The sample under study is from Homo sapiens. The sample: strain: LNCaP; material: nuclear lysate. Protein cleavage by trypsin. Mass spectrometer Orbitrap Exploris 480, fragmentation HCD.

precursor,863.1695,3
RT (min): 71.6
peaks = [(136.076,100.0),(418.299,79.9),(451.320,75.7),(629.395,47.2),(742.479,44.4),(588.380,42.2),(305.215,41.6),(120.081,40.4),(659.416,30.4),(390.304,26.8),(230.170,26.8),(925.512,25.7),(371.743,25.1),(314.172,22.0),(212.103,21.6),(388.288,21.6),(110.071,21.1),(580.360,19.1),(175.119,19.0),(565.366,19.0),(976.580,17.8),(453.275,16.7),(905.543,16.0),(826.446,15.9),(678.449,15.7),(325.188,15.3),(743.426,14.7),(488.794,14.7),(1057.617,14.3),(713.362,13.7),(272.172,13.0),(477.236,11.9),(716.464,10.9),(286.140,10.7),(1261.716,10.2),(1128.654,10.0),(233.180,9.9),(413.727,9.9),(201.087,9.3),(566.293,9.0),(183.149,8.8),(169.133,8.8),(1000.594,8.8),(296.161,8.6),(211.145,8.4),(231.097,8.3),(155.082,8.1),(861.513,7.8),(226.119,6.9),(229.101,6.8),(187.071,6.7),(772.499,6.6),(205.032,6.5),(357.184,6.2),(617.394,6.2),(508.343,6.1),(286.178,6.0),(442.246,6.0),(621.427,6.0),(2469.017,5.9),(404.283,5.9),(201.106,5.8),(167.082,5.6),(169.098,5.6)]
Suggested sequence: [TMTpro]-IPNIYAIGDVVAGPMLAHK[TMTpro], confident, 99%
Monoisotopic mass: 2586.4853 Da
Mass error: +0.5 ppm
Matched intensity: 59%
Cleavages seen: 13 of 18
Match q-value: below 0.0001
Observed mass: 2586.487 Da
Residues whose order the peaks leave open: P2-N3, I7-D9, P14-M15
Explained peaks: y1 at 451.320, y2 at 588.380, y3 at 659.416, y4 at 772.499, y6 at 1000.594, y7 at 1057.617, y8 at 1128.654, b1 at 418.299, b3 at 629.395, b4 at 742.479, b5 at 905.543, b6 at 976.580, b9 at 1261.716, y2-NH3++ at 286.178, a1 at 390.304, int. GP at 155.082, int. PM-CO at 201.106, int. PN at 212.103, int. AGP at 226.119, int. PM at 229.101, int. IGD at 286.140, int. DVV at 314.172, int. PNI at 325.188, imm H at 110.071, imm Y at 136.076, whole tag at 305.215